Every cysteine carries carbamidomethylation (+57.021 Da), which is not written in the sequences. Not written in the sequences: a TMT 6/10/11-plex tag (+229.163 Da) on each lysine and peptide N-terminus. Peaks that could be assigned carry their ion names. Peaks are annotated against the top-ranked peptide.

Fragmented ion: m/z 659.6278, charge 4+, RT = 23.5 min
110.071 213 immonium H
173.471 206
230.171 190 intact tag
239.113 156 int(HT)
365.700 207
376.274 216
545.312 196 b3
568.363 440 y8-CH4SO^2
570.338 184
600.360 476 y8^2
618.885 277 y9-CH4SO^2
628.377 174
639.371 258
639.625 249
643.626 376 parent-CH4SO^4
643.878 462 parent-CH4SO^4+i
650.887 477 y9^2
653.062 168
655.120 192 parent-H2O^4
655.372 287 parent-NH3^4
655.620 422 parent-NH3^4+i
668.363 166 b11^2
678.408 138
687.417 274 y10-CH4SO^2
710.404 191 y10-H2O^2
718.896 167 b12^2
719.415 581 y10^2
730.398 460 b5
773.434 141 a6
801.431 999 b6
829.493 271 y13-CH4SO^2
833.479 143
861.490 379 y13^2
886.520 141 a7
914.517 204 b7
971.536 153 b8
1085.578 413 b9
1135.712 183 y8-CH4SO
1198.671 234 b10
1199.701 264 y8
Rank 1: LSDQGALGNIHTPIM[+15.9949]VKPNR (90%)
Monoisotopic mass: 2634.4681 Da
Matched intensity: 83%
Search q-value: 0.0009
Source protein: Hydroxyproline-rich cell wall protein (CHLRE_17g714800v5, A0A2K3CPW4)
Species: Chlamydomonas reinhardtii
Order not fixed by the main ion series: L1-D3, Q4-G5, P13-R20

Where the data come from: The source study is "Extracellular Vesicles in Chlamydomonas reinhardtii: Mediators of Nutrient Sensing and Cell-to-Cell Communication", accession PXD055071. The origin of the sample is Chlamydomonas reinhardtii. Conditions of this sample: material: extracellular vesicles from culture medium. The peptides come from proteins digested with trypsin. Which instrument and fragmentation? Orbitrap Fusion and HCD.